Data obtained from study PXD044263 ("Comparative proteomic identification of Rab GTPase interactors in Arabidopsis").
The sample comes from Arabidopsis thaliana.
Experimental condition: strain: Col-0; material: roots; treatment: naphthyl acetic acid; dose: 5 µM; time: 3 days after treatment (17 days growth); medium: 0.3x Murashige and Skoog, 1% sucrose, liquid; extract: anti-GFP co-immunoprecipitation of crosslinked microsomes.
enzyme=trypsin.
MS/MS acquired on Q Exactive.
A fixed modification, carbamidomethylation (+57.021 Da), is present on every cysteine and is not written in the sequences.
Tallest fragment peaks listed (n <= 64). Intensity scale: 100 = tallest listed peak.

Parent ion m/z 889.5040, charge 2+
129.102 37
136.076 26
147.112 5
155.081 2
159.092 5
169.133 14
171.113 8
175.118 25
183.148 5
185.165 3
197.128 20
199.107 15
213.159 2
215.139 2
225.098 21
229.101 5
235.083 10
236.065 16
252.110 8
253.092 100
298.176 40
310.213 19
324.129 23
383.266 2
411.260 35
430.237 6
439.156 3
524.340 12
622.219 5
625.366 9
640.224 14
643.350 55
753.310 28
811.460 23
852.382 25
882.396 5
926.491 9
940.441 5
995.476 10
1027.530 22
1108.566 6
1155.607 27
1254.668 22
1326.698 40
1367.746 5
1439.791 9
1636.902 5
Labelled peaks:
| m/z | ion |
|---|---|
| 129.102 | y1-H2O+ |
| 147.112 | y1+ |
| 171.113 | a2+ |
| 199.107 | b2+ |
| 298.176 | b3+ |
| 310.213 | internal-PVL |
| 324.129 | internal-AHD |
| 383.266 | a4+ |
| 411.260 | b4+ |
| 524.340 | b5+ |
| 625.366 | y5+ |
| 1155.607 | y11+ |
| 1254.668 | y12+ |
| 1367.746 | y13+ |
What it could be: {"TPVLIVSSADVAHDILK": "90%"}
Mods: none
Molecular formula: C80H136N20O25
Calculated mass: 1776.9985 Da
Cleavages seen: 7 of 16
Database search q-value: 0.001